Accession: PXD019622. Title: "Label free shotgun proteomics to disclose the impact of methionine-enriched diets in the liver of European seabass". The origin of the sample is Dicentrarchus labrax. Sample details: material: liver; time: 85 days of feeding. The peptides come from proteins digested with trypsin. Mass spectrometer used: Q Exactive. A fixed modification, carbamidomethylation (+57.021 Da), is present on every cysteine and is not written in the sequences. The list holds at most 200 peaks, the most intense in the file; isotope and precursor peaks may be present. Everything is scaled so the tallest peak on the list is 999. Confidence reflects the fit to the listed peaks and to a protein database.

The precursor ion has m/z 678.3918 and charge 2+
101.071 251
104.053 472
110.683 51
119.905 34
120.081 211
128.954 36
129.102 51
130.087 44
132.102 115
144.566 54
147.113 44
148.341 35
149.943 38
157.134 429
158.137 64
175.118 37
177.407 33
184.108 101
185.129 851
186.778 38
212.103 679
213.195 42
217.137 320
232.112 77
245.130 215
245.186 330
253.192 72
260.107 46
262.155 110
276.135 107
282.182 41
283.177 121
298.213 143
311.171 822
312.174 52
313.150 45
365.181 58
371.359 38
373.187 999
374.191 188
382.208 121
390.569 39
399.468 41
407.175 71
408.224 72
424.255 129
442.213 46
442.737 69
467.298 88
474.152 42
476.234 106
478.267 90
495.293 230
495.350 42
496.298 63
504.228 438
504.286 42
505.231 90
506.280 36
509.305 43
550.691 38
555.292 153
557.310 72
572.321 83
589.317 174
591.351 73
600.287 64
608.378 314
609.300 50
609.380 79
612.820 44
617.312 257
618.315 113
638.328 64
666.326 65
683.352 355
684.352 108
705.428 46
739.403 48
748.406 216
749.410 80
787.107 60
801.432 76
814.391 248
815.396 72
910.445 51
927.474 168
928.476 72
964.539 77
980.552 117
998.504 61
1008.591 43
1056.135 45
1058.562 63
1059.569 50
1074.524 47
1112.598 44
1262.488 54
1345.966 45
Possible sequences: {"ALIPNVPFQMLL": "99%"}
Modifications: none
Formula: C65H106N14O15S
Calculated monoisotopic mass: 1354.7683 Da
Share of listed intensity explained: 59%
Cleavages seen: 9 of 11
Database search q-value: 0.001
Organism: Dicentrarchus labrax
Measured neutral mass: 1354.769 Da
Peptide ends: one end was not made by the enzyme
Order not shown by the fragments: A1-L2, P4-N5
What each peak is:
imm(Q)	101.071
imm(M)	104.053
imm(F)	120.081
y1	132.102
a2	157.134
a2 iso1	158.137
b2	185.129
y2	245.186
b3	298.213
internal PNV	311.171
internal PNV iso1	312.174
internal PFQ	373.187
internal PFQ iso1	374.191
internal FQM	407.175
internal PNVP	408.224
internal IPNV	424.255
internal PFQM	504.228
y4	504.286
internal PFQM iso1	505.231
b5	509.305
internal PNVPF	555.292
b6-NH3	591.351
b6	608.378
b6 iso1	609.380
internal PFQML	617.312
internal PFQML iso1	618.315
internal PNVPFQ	683.352
internal PNVPFQ iso1	684.352
b7	705.428
y6	748.406
y6 iso1	749.410
b9	980.552
y9	1058.562
y9 iso1	1059.569